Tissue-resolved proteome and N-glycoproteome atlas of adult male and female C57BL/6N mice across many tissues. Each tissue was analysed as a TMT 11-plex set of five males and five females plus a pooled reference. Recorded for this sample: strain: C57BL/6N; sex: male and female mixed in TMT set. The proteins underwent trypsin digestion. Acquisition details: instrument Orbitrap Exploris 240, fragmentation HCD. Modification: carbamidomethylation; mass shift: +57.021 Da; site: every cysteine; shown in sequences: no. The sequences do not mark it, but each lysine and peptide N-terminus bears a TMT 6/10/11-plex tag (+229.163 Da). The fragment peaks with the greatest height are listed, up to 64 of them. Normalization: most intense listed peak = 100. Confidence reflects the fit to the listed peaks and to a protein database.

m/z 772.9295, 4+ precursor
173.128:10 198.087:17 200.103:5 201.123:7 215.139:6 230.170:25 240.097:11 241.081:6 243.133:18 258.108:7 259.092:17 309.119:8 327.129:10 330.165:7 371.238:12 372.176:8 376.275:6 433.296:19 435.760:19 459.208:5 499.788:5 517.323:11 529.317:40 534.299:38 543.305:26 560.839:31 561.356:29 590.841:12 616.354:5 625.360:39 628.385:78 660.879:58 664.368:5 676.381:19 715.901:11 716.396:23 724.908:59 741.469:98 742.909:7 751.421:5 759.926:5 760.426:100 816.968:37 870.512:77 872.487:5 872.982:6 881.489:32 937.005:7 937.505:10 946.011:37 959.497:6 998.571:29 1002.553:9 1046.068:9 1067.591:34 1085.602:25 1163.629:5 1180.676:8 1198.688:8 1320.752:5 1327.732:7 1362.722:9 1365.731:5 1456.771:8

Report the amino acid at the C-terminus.
K (lysine).

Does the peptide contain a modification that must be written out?
No reportable modification.

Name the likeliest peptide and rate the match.
LADVLEQSLEELAQAESKDQGK
Posterior probability: 99%

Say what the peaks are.
internal SL-CO: 173.128
internal AQ: 200.103
internal SL: 201.123
internal LE-CO: 215.139
cleaved tag: 230.170
internal EQ-H2O: 240.097
internal EE-H2O: 241.081
internal LE: 243.133
internal EQ: 258.108
internal EE: 259.092
internal SLE: 330.165
internal LEE: 372.176
y1: 376.275
y2: 433.296
internal SLEE: 459.208
y5^2: 517.323
b3: 529.317
y6^2: 560.839
y3: 561.356
y7-H2O^2: 616.354
y7^2: 625.360
b4: 628.385
y8^2: 660.879
y4: 676.381
y9-H2O^2: 715.901
y9-NH3^2: 716.396
y9^2: 724.908
b5: 741.469
y10-H2O^2: 751.421
y10^2: 760.426
y11^2: 816.968
b6: 870.512
y12-H2O^2: 872.487
y12-NH3^2: 872.982
y12^2: 881.489
y13-H2O^2: 937.005
y13-NH3^2: 937.505
y13^2: 946.011
b7: 998.571
y14^2: 1002.553
y15^2: 1046.068
b8-H2O: 1067.591
b8: 1085.602
b9-H2O: 1180.676
b9: 1198.688
y8: 1320.752
b10: 1327.732
b11: 1456.771

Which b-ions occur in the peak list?
b3, b4, b5, b6, b7, b8, b9, b10 and b11.